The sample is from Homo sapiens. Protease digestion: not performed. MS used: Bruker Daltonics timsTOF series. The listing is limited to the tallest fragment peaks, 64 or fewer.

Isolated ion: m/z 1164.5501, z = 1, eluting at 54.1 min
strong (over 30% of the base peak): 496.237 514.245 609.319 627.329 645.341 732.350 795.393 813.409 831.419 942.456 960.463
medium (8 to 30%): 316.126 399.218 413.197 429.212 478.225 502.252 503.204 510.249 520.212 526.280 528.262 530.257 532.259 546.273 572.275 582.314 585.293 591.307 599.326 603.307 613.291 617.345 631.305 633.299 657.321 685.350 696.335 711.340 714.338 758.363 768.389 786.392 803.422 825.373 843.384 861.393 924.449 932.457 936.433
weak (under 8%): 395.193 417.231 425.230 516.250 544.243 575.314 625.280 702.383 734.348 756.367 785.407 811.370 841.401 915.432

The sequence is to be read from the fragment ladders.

In neutral form, the 1+ precursor at m/z 1164.5501 has a mass of 1163.543 Da.

Series: y; read from: C-terminus; start: water plus a proton (19.018):
y? 520.212: +501.194 = a gap of unknown composition
y? 633.299: +113.087 = L/I
y? 734.348: +101.049 = T
y? 936.433: +202.085 = a gap that could be A + M, or C + V, or T + T
Remaining mass between the last y ion and MH+: 228.12 = a gap that could be D + L/I, or E + V

b ladder, starting at 1.007 for a proton, read from the N-terminus:
b? 532.259: +531.252 = a gap of unknown composition
b? 645.341: +113.082 = L/I
b? 831.419: +186.078 = W
b? 960.463: +129.044 = E
Whole peptide (MH+, less water) minus the last b ion: 186.08 = W

From these steps alone: <gap 228.12><gap 202.085>TLWEW. I and L are not distinguished.

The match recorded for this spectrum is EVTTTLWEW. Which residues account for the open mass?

- EV: calculated 228.111, observed 228.12
- TT: calculated 202.095, observed 202.085
Calculated mass 1163.550 Da; observed 1163.543 Da.

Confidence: 0.99
What each peak is: 520.212 is y3, 633.299 is y4, 734.348 is y5, 936.433 is y7, 532.259 is b5, 645.341 is b6, 831.419 is b7, 960.463 is b8, 316.126 is y2-H2O, 413.197 is b4-H2O, 514.245 is b5-H2O, 627.329 is b6-H2O, 813.409 is b7-H2O, 942.456 is b8-H2O, 617.345 is a6, 803.422 is a7, 932.457 is a8, 417.231 is internal-TTTL, 429.212 is internal-LWE, 530.257 is internal-TLWE